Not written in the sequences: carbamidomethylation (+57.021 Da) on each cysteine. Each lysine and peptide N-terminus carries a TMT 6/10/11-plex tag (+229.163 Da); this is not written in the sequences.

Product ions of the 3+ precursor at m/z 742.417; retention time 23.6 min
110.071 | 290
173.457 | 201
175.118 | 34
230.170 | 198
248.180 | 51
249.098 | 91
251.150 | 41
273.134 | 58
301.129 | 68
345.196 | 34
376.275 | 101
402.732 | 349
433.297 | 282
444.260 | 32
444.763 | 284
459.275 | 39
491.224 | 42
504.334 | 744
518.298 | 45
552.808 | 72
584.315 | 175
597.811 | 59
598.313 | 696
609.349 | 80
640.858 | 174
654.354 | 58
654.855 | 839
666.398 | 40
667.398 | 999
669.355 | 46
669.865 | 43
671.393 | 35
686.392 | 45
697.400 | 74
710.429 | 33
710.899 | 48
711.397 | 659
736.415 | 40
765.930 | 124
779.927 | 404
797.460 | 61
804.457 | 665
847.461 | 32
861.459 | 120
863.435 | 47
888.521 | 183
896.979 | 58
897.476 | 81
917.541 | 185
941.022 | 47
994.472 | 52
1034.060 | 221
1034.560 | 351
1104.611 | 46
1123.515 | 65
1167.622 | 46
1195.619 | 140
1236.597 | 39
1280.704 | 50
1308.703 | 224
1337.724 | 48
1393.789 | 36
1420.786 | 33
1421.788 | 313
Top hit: DKADFCIIHYAGK
Conf.: confident
Mods: only the fixed ones
Elemental formula: C93[13C]12H164N21[15N]3O26S
Matched intensity: 77%
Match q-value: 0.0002
Order not fixed by the main ion series: K2-D4
Explained peaks:
ion	m/z
y1	376.28
y2	433.30
y3	504.33
y4	667.40
y5	804.46
y5++	402.73
y6	917.54
y6++	459.28
y9	1337.72
y12++	941.02
b1	345.20
b4	888.52
b4++	444.76
b5++	518.30
b6	1195.62
b6++	598.31
b7	1308.70
b7++	654.86
b8	1421.79
b8++	711.40
b9++	779.93
b10++	861.46
b11++	896.98
a6	1167.62
a7	1280.70
a8	1393.79
prec-H2O+++	736.42
internal IH	251.15
internal HY-CO	273.13
internal HY	301.13
immonium H	110.07
tag ion	230.17
b11++ M+1	897.48

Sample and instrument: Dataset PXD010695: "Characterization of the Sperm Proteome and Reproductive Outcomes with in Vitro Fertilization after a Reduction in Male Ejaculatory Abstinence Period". The biological source of the sample is Homo sapiens. Conditions of this sample: material: sperm from semen; clinical group: normal. The digesting enzyme was trypsin. MS instrument: Orbitrap Fusion | fragmentation: HCD.